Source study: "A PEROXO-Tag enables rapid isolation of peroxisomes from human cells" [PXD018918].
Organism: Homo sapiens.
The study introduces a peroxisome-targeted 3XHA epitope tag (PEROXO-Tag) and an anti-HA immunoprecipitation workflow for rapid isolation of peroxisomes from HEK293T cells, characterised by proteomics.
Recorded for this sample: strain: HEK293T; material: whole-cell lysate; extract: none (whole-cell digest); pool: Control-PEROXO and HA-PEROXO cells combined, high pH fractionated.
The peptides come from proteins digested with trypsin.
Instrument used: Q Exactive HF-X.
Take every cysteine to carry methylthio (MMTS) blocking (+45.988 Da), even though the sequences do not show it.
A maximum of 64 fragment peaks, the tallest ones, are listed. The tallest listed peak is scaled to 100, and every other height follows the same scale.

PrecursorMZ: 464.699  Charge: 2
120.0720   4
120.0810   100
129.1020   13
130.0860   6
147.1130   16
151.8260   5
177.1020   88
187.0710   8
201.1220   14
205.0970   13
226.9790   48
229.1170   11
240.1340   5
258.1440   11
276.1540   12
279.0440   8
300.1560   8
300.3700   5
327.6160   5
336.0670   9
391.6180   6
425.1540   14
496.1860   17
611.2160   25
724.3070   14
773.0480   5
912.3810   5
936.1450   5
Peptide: GFLDACEK
Confidence: confident, 99%
Theoretical neutral mass: 927.3830 Da
From protein: Elongation factor G, mitochondrial (GFM1, Q96RP9)
Protein positions: 589-596
Neutral mass: 927.383 Da
Order not fixed by the main ion series: G1-F2
Identified fragments: Imm-F 120.0810 | y1-H2O 129.1020 | y1-NH3 130.0860 | y1 147.1130 | a2 177.1020 | internal DA 187.0710 | internal LD-CO 201.1220 | b2 205.0970 | internal LD 229.1170 | y2-H2O 258.1440 | y2 276.1540 | internal CE 279.0440 | internal LDA 300.1560 | internal DAC 336.0670 | y3 425.1540 | y4 496.1860 | y5 611.2160 | y6 724.3070